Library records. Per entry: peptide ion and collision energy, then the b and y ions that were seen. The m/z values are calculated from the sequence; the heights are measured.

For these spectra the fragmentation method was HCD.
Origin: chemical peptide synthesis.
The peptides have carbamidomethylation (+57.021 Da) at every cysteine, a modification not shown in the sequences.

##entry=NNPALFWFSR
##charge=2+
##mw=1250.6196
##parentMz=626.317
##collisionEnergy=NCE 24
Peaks
175.119 [19] [y(1)], 229.093 [432] [b(2)], 262.151 [48] [y(2)], 326.146 [56] [b(3)], 397.183 [100] [b(4)], 409.219 [120] [y(3)],
510.267 [78] [b(5)], 512.274 [999] [y(8)(2+)], 569.296 [42] [y(9)(2+)], 595.299 [251] [y(4)], 657.336 [31] [b(6)], 742.367 [505] [y(5)],
843.415 [9] [b(7)], 855.451 [285] [y(6)], 926.488 [143] [y(7)], 1023.541 [926] [y(8)]
//

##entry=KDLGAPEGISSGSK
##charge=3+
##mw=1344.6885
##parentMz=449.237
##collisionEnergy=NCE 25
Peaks
147.113 [24] [y(1)], 189.603 [1] [y(4)(2+)], 233.119 [28] [y(5)(2+)], 234.145 [24] [y(2)], 243.140 [4] [b(5)(2+)], 244.129 [56] [b(2)],
289.661 [33] [y(6)(2+)], 291.166 [57] [y(3)], 291.666 [72] [b(6)(2+)], 318.172 [14] [y(7)(2+)], 356.187 [49] [b(7)(2+)], 357.213 [27] [b(3)],
378.198 [117] [y(4)], 384.698 [36] [b(8)(2+)], 414.235 [47] [b(4)], 431.219 [538] [y(9)(2+)], 441.240 [4] [b(9)(2+)], 465.230 [772] [y(5)],
466.738 [8] [y(10)(2+)], 484.756 [12] [b(10)(2+)], 485.272 [999] [b(5)], 551.791 [2] [y(12)(2+)], 578.314 [112] [y(6)], 582.325 [44] [b(6)],
600.299 [4] [b(13)(2+)], 635.336 [620] [y(7)], 711.367 [93] [b(7)], 764.378 [162] [y(8)], 768.389 [329] [b(8)], 861.431 [22] [y(9)],
881.473 [29] [b(9)]
//

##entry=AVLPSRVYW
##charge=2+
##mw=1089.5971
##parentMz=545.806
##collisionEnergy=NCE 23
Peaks
171.113 [320] [b(2)], 205.097 [70] [y(1)], 284.197 [242] [b(3)], 362.229 [2] [b(7)(2+)], 368.160 [38] [y(2)], 381.250 [4] [b(4)],
404.211 [371] [y(6)(2+)], 443.761 [7] [b(8)(2+)], 460.753 [546] [y(7)(2+)], 467.229 [2] [y(3)], 623.330 [5] [y(4)], 624.383 [6] [b(6)],
710.362 [29] [y(5)], 723.451 [40] [b(7)], 807.415 [999] [y(6)], 886.515 [94] [b(8)], 920.499 [202] [y(7)]
//

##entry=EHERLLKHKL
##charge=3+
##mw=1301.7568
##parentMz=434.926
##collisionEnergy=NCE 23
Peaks
132.102 [122] [y(1)], 199.132 [23] [y(3)(2+)], 260.197 [154] [y(2)], 263.179 [50] [y(4)(2+)], 267.109 [110] [b(2)], 319.721 [22] [y(5)(2+)],
333.172 [27] [b(5)(2+)], 389.714 [68] [b(6)(2+)], 396.151 [49] [b(3)], 453.761 [56] [b(7)(2+)], 454.314 [151] [y(7)(2+)], 518.835 [557] [y(8)(2+)],
522.291 [132] [b(8)(2+)], 525.351 [131] [y(4)], 586.338 [999] [b(9)(2+)], 638.435 [50] [y(5)], 778.421 [39] [b(6)], 906.516 [68] [b(7)]
//

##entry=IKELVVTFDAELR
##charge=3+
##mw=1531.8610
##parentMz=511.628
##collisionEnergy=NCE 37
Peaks
175.119 [230] [y(1)], 242.186 [71] [b(2)], 288.203 [517] [y(2)], 371.229 [117] [b(3)], 375.693 [17] [y(6)(2+)], 392.252 [12] [b(7)(2+)],
417.246 [158] [y(3)], 484.313 [66] [b(4)], 488.283 [738] [y(4)], 583.381 [215] [b(5)], 603.310 [999] [y(5)], 682.450 [68] [b(6)],
750.378 [513] [y(6)], 783.497 [38] [b(7)], 851.426 [378] [y(7)], 950.494 [51] [y(8)]
//

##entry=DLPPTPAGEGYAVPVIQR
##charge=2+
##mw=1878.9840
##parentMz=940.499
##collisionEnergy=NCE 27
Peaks
229.118 [9] [b(2)], 326.171 [9] [b(3)], 416.262 [9] [y(3)], 612.383 [80] [y(5)], 678.867 [36] [y(13)(2+)], 711.451 [11] [y(6)],
777.917 [11] [y(15)(2+)], 782.488 [13] [y(7)], 826.444 [999] [y(16)(2+)], 878.425 [10] [b(9)], 1002.573 [25] [y(9)], 1188.637 [18] [y(11)],
1268.616 [26] [b(13)], 1356.727 [102] [y(13)], 1457.775 [10] [y(14)], 1554.828 [49] [y(15)]
//

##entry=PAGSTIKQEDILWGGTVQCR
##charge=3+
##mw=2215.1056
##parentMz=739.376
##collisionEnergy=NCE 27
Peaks
169.097 [91] [b(2)], 175.119 [66] [y(1)], 226.119 [27] [b(3)], 313.151 [32] [b(4)], 463.208 [94] [y(3)], 482.227 [168] [y(8)(2+)],
514.256 [241] [b(10)(2+)], 527.282 [110] [b(6)], 562.277 [103] [y(4)], 570.798 [295] [b(11)(2+)], 627.340 [175] [b(12)(2+)], 655.377 [36] [b(7)],
663.324 [92] [y(5)], 720.346 [404] [y(6)], 748.891 [70] [b(14)(2+)], 777.367 [999] [y(7)], 952.488 [45] [y(16)(2+)], 963.447 [606] [y(8)],
1024.515 [57] [y(18)(2+)], 1027.505 [98] [b(10)], 1076.531 [154] [y(9)], 1140.589 [185] [b(11)], 1253.674 [227] [b(12)]
//

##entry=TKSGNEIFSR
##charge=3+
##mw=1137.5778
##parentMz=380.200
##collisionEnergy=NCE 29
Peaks
175.119 [185] [y(1)], 205.113 [66] [y(3)(2+)], 230.150 [35] [b(2)], 262.151 [140] [y(2)], 309.148 [52] [b(6)(2+)], 409.219 [999] [y(3)],
488.246 [67] [b(5)], 522.303 [144] [y(4)], 617.289 [254] [b(6)]
//

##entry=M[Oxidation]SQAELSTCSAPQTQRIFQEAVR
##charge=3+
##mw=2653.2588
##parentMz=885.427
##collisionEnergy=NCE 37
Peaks
175.119 [584] [y(1)], 235.075 [203] [b(2)], 345.224 [234] [y(3)], 363.133 [516] [b(3)], 736.902 [334] [y(12)(2+)], 772.421 [262] [y(13)(2+)],
895.952 [345] [y(15)(2+)], 946.476 [355] [y(16)(2+)], 989.992 [999] [y(17)(2+)], 1046.534 [653] [y(18)(2+)], 1111.055 [395] [y(19)(2+)], 1146.574 [386] [y(20)(2+)]
//

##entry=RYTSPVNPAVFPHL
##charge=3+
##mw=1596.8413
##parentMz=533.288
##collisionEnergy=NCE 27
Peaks
132.102 [223] [y(1)], 269.161 [145] [y(2)], 303.156 [294] [b(5)(2+)], 352.690 [66] [b(6)(2+)], 366.214 [571] [y(3)], 390.724 [999] [y(7)(2+)],
409.711 [153] [b(7)(2+)], 421.219 [16] [b(3)], 447.745 [135] [y(8)(2+)], 458.238 [125] [b(8)(2+)], 508.251 [710] [b(4)], 513.282 [214] [y(4)],
612.350 [315] [y(5)], 683.388 [213] [y(6)], 704.373 [859] [b(6)], 780.440 [779] [y(7)], 818.416 [697] [b(7)], 894.483 [142] [y(8)],
986.505 [31] [b(9)], 993.552 [41] [y(9)]
//

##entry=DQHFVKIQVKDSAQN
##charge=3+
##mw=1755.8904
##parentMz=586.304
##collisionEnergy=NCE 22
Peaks
133.061 [999] [y(1)], 244.093 [288] [b(2)], 261.119 [126] [y(2)], 381.152 [234] [b(3)], 419.188 [31] [y(4)], 434.737 [70] [b(7)(2+)],
445.222 [30] [y(8)(2+)], 498.767 [77] [b(8)(2+)], 501.764 [57] [y(9)(2+)], 528.220 [125] [b(4)], 534.215 [15] [y(5)], 548.301 [551] [b(9)(2+)],
565.812 [72] [y(10)(2+)], 615.346 [179] [y(11)(2+)], 627.289 [106] [b(5)], 662.310 [62] [y(6)], 669.862 [49] [b(11)(2+)], 688.880 [311] [y(12)(2+)],
713.378 [35] [b(12)(2+)], 748.896 [281] [b(13)(2+)], 755.383 [80] [b(6)], 757.410 [531] [y(13)(2+)], 761.379 [72] [y(7)], 812.926 [886] [b(14)(2+)],
868.468 [30] [b(7)], 889.437 [34] [y(8)], 1095.595 [24] [b(9)]
//